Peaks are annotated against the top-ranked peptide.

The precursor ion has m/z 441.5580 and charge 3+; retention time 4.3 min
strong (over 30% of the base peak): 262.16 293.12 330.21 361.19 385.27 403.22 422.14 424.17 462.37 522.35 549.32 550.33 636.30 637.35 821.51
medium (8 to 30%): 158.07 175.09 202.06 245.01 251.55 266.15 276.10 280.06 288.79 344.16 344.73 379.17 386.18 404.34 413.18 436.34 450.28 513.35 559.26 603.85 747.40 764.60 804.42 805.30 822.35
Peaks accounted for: 175.09 [y1]; 262.16 [y2]; 361.19 [y3]; 462.37 [y4]; 549.32 [y5]; 636.30 [y6]; 821.51 [y8]; 266.15 [b2]; 403.22 [b3]; 202.06 [b3(2+)]; 251.55 [b4(2+)]; 559.26 [b5]; 280.06 [b5(2+)]; 158.07 [y1-NH3]; 747.40 [y7-NH3]; 804.42 [y8-NH3]; 522.35 [b10-H2O(2+)]; 344.16 [b6(2+) or y3-NH3]; 379.17 [b7-NH3(2+) or b7-H2O(2+)]; 404.34 [b3 iso1]; 822.35 [y8 iso1]
Proposed sequence: HQHVGQSSTVSR - confident
Calculated mass: 1321.6487 Da
Error: +2.6 ppm
Explained intensity: 52%
Bond coverage: 10 of 11
Species: Nitrosopumilus maritimus
Precursor neutral mass: 1321.652 Da
Order not shown by the fragments: H1-Q2

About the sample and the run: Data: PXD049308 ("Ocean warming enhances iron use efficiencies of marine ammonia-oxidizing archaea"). Sampled organism(s): Nitrosopumilus maritimus SCM1. Conditions of this sample: strain: SCM1; material: whole cells; medium: trace metal clean medium with 1 mM ammonia. The proteins had been digested by trypsin. Spectrometer: Orbitrap Fusion. Fragment m/z values are accurate only to about 0.5.